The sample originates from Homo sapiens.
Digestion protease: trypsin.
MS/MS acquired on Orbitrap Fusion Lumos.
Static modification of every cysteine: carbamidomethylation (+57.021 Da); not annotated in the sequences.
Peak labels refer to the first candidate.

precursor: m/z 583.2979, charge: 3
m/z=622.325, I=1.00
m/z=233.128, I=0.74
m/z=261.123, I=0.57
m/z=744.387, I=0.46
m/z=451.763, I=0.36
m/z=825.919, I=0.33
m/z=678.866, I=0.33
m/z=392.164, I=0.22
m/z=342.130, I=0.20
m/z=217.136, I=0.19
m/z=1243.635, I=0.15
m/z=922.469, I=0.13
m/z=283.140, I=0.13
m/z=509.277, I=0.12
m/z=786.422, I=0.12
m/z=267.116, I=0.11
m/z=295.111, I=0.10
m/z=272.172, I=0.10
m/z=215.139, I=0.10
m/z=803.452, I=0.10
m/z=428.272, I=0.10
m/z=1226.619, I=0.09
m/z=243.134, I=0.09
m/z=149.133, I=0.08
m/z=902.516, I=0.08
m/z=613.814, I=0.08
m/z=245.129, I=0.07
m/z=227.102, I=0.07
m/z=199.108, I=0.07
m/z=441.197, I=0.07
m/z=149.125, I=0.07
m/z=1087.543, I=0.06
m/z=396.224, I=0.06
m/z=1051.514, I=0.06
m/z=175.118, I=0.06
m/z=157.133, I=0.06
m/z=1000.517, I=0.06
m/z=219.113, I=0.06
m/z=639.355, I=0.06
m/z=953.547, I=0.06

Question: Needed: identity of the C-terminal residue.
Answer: Arginine [R].

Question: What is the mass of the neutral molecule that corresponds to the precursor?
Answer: Result 1746.872 Da; calc: (m/z − 1.00728) × 3.

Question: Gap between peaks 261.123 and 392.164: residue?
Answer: The gap amounts to 131.041; the matching residue is methionine (M) at residue mass 131.040.

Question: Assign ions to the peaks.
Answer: 175.118: y1, 199.108: internal-PE-28, 217.136: internal-ML-28, 227.102: internal-PE, 233.128: a2, 245.129: internal-ML, 261.123: b2, 267.116: internal-YM-28, 272.172: y2, 295.111: internal-YM, 342.130: internal-PED, 392.164: b3, 428.272: y3, 441.197: internal-PEDV, 451.763: y7^2, 509.277: y8^2, 613.814: y10-17^2, 622.325: y10^2, 639.355: y5-17, 678.866: y11^2, 744.387: y12^2, 786.422: y6-17, 803.452: y6, 825.919: y13^2, 902.516: y7, 1000.517: y8-17, 1226.619: y10-17, 1243.635: y10

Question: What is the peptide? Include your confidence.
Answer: PYMLPEDVFVERPR, 99%

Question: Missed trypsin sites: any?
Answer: Count: 0.

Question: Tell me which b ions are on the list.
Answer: b2 and b3.